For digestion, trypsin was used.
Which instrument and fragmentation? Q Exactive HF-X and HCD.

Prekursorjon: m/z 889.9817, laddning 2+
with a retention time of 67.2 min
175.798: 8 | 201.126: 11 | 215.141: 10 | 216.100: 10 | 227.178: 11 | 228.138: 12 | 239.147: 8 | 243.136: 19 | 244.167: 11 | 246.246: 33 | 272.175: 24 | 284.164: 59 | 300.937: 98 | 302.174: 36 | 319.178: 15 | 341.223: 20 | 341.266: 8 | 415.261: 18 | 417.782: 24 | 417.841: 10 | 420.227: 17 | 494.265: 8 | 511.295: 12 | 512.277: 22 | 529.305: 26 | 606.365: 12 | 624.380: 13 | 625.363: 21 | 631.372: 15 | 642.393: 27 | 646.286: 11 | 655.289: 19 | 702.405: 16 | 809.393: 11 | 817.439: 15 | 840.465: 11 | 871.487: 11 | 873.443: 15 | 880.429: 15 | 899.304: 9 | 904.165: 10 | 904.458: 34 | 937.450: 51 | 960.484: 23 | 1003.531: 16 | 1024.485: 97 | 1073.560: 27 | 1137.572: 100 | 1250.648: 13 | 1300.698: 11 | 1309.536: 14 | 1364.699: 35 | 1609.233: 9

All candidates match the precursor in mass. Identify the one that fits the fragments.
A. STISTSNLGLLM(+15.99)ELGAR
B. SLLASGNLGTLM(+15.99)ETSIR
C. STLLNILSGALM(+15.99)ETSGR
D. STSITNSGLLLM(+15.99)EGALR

C, STLLNILSGALM(+15.99)ETSGR. For the b and y ions, the match counts are 1 for A, 3 for B, 13 for C and 0 for D.

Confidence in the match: near certain
Peak labels:
201.126 → int. LS
215.141 → int. TL
216.100 → int. SGA
227.178 → int. LL
228.138 → int. LN
284.164 → b3-H2O
302.174 → b3
319.178 → y3
341.223 → int. LLN
415.261 → b4
420.227 → y4
511.295 → b5-H2O
512.277 → b5-NH3
529.305 → b5
624.380 → b6-H2O
625.363 → b6-NH3
642.393 → b6
809.393 → y7
880.429 → y8
937.450 → y9
960.484 → y10-CH4SO
1024.485 → y10
1137.572 → y11
1250.648 → y12
1300.698 → y13-CH4SO
1364.699 → y13